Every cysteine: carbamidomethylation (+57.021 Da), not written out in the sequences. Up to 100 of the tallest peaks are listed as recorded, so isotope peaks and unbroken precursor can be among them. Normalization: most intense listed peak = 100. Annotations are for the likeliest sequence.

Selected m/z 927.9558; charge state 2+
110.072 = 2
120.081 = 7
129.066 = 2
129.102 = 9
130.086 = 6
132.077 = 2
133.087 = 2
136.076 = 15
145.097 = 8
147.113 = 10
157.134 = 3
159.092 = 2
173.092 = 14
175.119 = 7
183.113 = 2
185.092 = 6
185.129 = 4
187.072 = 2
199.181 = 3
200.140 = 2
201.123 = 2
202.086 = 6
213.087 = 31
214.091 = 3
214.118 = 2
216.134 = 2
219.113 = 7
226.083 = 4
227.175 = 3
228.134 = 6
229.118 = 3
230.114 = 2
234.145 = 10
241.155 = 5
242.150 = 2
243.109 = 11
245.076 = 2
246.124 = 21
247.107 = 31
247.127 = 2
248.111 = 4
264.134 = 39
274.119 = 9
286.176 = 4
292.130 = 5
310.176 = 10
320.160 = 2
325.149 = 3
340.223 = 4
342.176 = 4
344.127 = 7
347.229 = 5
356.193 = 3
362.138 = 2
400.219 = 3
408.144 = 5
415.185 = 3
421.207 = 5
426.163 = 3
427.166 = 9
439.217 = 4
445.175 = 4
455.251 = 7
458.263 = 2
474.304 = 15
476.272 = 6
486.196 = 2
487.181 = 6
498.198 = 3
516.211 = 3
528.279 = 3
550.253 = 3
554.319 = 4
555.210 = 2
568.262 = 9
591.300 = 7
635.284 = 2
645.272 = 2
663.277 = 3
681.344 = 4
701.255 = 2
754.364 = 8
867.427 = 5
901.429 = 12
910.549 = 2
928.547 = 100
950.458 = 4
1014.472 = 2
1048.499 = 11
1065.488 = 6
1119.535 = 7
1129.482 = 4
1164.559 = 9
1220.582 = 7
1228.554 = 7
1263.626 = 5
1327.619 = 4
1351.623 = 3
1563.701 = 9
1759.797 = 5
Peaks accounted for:
- y1+, 147.11
- y2+, 310.18
- y3+, 439.22
- y4+, 568.26
- y5+, 681.34
- y6+, 867.43
- y8+, 1129.48
- y9+, 1228.55
- y10+, 1327.62
- b2+, 173.09
- b3+, 286.18
- b4+, 400.22
- b5+, 528.28
- y1-H2O+, 129.10
- y1-NH3+, 130.09
- y3-H2O+, 421.21
- y4-H2O+, 550.25
- y7-CH4SO+, 950.46
- y8-CH4SO+, 1065.49
- y9-CH4SO+, 1164.56
- y10-CH4SO+, 1263.63
- a2+, 145.10
- int NQV, 342.18
- int INQ, 356.19
- int VDM[+15.9949], 362.14
- immonium Y, 136.08
- immonium W, 159.09
Possible sequences:
1. TAINQVVDM[+15.9949]WIEEYK 90%
PTMs: oxidation on M9
Molecular formula: C83H127N19O27S
Theoretical neutral mass: 1853.8870 Da
Matched intensity: 24%
Cleavages seen: 12 of 14
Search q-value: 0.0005
Precursor neutral mass: 1853.897 Da
Order not fixed by the main ion series: T1-A2, D8-M9

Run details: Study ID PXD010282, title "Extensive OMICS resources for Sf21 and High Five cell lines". The study covers Spodoptera frugiperda and Trichoplusia ni. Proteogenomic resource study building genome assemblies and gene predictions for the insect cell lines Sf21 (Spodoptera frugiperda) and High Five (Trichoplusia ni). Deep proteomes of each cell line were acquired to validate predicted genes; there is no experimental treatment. Sample conditions: strain: Sf21; material: cells; extract: tryptic peptides, high pH reversed-phase prefractionated; method: MaxQuant Andromeda peak list, HCD FTMS. Peptides were produced with trypsin as the protease. Multiply charged fragments may be listed at their singly charged m/z, since the data were charge-deconvoluted.